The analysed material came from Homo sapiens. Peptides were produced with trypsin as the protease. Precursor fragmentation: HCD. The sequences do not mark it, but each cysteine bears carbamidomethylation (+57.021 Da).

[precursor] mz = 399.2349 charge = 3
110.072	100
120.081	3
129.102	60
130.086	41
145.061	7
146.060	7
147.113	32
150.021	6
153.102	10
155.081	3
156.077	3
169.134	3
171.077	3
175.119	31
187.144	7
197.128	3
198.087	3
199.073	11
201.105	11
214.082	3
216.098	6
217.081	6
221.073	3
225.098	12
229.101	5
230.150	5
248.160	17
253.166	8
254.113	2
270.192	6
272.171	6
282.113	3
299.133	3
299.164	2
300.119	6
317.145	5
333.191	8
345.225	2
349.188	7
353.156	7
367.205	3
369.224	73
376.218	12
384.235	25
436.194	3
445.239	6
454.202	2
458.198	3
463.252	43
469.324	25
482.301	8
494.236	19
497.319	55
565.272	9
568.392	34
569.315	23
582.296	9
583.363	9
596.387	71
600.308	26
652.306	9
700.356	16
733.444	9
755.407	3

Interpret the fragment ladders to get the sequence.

The precursor ion at m/z 399.2349 carries charge 3+, so its neutral mass is 1194.683 Da.

y ladder, read from the C-terminal end, beginning with water plus a proton (19.018):
y1 147.113: +128.095 = K
y2 248.160: +101.047 = T
y? 376.218: +128.058 = a gap that could be Q, or A + G
y? 463.252: +87.034 = S
y? 600.308: +137.056 = H
Gap between the last y ion and the whole peptide (MH+): 595.38 = a gap, left open

The b ladder begins at 1.007 (a proton) and is read from the N-terminus:
b2 270.192: +269.185 = a gap that could be L/I + R
b3 384.235: +114.043 = N
b4 497.319: +113.084 = L/I
b5 596.387: +99.068 = V
b6 733.444: +137.057 = H

Result: [269.185]NLVHS[128.058]TK, incomplete where a mass is shown. Leu and Ile weigh the same, so both are written L.

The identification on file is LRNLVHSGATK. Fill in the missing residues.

- LR: calculated 269.185, observed 269.185
- GA: calculated 128.059, observed 128.058
Whole peptide: calculated 1194.683 Da, measured 1194.683.

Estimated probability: 0.99
Peak identities: {"147.113": "y(1)+", "248.160": "y(2)+", "376.218": "y(4)+", "463.252": "y(5)+", "600.308": "y(6)+", "270.192": "b(2)+", "384.235": "b(3)+", "497.319": "b(4)+", "596.387": "b(5)+", "733.444": "b(6)+", "129.102": "y(1)-H2O+", "130.086": "y(1)-NH3+", "230.150": "y(2)-H2O+", "445.239": "y(5)-H2O+", "582.296": "y(6)-H2O+", "253.166": "b(2)-NH3+", "367.205": "b(3)-NH3+", "469.324": "a(4)+", "568.392": "a(5)+", "145.061": "int SG", "198.087": "int SGA-H2O", "216.098": "int SGA", "225.098": "int HS", "317.145": "int SGAT", "353.156": "int HSGA", "110.072": "immonium H"}